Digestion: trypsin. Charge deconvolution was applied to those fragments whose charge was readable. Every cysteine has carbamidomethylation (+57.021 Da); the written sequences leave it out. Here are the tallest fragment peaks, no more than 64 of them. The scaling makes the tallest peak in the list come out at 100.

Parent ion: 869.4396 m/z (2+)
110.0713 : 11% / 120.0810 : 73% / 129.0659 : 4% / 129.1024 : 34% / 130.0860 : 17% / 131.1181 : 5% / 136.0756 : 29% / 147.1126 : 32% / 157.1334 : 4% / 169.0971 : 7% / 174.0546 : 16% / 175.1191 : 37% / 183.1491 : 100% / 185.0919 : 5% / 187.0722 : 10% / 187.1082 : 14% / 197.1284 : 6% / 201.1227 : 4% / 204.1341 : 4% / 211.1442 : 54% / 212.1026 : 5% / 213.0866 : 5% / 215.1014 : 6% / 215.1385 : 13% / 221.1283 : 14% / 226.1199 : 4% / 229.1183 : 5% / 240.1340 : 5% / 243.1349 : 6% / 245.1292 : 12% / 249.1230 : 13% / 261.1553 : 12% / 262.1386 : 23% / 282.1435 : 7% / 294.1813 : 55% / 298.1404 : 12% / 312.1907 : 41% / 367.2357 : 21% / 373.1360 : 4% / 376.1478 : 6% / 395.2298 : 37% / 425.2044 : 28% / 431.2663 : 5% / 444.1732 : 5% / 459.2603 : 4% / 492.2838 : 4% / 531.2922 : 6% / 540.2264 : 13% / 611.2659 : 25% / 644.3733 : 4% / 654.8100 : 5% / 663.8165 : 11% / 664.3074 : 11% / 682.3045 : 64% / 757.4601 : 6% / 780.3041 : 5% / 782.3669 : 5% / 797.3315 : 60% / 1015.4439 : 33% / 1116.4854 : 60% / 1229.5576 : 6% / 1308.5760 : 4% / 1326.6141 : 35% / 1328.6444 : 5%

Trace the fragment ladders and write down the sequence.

At charge 2+, a precursor m/z of 869.4396 gives a neutral mass of 1736.865 Da.

y series, C-terminal residue first, counted from water plus a proton (19.018):
y1 147.1126: +128.0948 = K
y2 262.1386: +115.0260 = D
y3 425.2044: +163.0658 = Y
y4 540.2264: +115.0220 = D
y5 611.2659: +71.0395 = A
y6 682.3045: +71.0386 = A
y7 797.3315: +115.0270 = tentatively D
y9 1015.4439: +218.1124 = a gap that could be A + F
y10 1116.4854: +101.0415 = T
y11 1229.5576: +113.0722 = L/I
y12 1326.6141: +97.0565 = P
From: last y ion; to: whole peptide (MH+); difference: 411.26 = a gap, left open

That gives {411.26}PLT{218.1124}{115.0270}AADYDK; these steps do not settle the rest. I and L are not distinguished.

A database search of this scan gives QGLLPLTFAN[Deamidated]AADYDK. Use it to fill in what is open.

- QGLL: calculated 411.248, observed 411.26
- FA: calculated 218.106, observed 218.1124
- N[Deamidated]: calculated 115.027, observed 115.0270
Peptide mass: 1736.862 Da (calculated).

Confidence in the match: very strong, 99%
Fragment annotation: 147.11 = y1+ +K | 262.14 = y2+ +D | 425.20 = y3+ +Y | 540.23 = y4+ +D | 611.27 = y5+ +A | 682.30 = y6+ +A | 797.33 = y7+ +N[Deamidated] | 1015.44 = y9+ +FA | 1116.49 = y10+ +T | 1229.56 = y11+ +L | 1326.61 = y12+ +P | 663.82 = y12++ | 129.10 = y1-H2O+ | 130.09 = y1-NH3+ | 780.30 = y7-NH3+ | 654.81 = y12-H2O++ | 282.14 = b3-NH3+ | 395.23 = b4-NH3+ | 492.28 = b5-NH3+ | 183.15 = LP-CO internal | 187.07 = AN[Deamidated] internal | 197.13 = LT-H2O internal | 211.14 = LP internal | 215.14 = LT internal | 221.13 = TF-CO internal | 249.12 = TF internal | 294.18 = PLT-H2O internal | 312.19 = PLT internal | 373.14 = N[Deamidated]AAD internal | 459.26 = PLTF internal | 120.08 = imm(F) | 136.08 = imm(Y)